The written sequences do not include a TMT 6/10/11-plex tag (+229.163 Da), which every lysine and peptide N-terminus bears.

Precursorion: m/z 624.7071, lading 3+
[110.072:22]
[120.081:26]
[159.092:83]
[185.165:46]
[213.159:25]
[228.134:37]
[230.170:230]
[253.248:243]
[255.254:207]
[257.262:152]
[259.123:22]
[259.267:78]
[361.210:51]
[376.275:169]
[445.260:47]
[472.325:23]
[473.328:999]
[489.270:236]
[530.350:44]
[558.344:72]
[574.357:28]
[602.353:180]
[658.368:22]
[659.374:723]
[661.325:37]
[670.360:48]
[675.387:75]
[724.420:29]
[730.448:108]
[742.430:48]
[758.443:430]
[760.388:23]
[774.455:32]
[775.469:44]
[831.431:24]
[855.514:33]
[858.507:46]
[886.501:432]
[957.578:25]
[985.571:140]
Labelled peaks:
ion	m/z
y1	376.275
y2	473.328
y4	675.387
y5	774.455
b1	361.210
b2	489.270
b3	602.353
b4	659.374
b5	758.443
b6	886.501
b7	985.571
a3	574.357
a5	730.448
a6	858.507
a7	957.578
internal-VL-CO	185.165
internal-VL	213.159
internal-VQ	228.134
cleaved tag	230.170
Rank 1: MQLGVQVLVSDPK
Confidence: very strong
Theoretical neutral mass: 1871.0956 Da; Precursor error: +2.1 ppm; Matched intensity: 75%; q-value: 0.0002
Apparently also in the isolation window: TNIPSIWAVGDVTNR, 3+, precursor 624.68. Ions: b2 445.260, b3 558.344, y6 661.325, b5 742.430, y8 831.431, b6 855.514

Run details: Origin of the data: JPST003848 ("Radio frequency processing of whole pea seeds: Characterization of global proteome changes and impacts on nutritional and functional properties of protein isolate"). Source organism: Lathyrus oleraceus subsp. oleraceus. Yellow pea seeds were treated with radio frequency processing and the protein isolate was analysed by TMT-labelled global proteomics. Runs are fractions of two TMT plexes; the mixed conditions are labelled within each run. Enzyme: trypsin. The measurements were made on Q Exactive.